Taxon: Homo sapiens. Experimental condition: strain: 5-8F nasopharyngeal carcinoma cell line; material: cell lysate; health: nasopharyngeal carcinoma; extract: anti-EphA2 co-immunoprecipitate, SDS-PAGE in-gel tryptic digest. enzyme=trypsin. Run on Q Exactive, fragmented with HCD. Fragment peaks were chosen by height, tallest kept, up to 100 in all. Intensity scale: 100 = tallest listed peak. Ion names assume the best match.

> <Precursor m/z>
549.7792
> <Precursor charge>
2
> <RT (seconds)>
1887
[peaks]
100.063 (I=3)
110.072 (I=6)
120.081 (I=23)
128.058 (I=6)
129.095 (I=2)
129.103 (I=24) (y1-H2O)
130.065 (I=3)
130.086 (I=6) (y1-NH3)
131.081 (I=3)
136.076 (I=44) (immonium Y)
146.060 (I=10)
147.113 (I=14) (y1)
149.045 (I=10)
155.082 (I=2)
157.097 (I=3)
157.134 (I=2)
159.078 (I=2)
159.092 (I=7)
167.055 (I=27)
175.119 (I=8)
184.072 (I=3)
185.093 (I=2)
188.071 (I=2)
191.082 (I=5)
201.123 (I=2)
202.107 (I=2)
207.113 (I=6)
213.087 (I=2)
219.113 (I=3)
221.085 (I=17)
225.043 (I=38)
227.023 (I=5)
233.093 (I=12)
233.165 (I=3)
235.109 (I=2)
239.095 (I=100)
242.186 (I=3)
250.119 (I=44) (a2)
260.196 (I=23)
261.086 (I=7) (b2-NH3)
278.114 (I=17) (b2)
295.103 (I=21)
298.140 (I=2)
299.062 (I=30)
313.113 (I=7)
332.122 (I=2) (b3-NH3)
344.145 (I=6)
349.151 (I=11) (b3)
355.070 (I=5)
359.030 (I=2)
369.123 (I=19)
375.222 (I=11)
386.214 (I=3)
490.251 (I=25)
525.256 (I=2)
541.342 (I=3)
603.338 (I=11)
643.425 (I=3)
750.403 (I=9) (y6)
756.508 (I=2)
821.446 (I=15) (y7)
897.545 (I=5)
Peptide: NYAELTIM(+15.99)K (highly likely)
PTMs: oxidation on M8
Chemical formula: C48H79N11O16S
Monoisotopic mass: 1097.5427 Da
Error: +1.0 ppm
Cleavages seen: 3 of 8
From protein: CLIP-associating protein 1 (CLASP1, Q7Z460)
Location: 1383-1391
Neutral mass: 1097.544 Da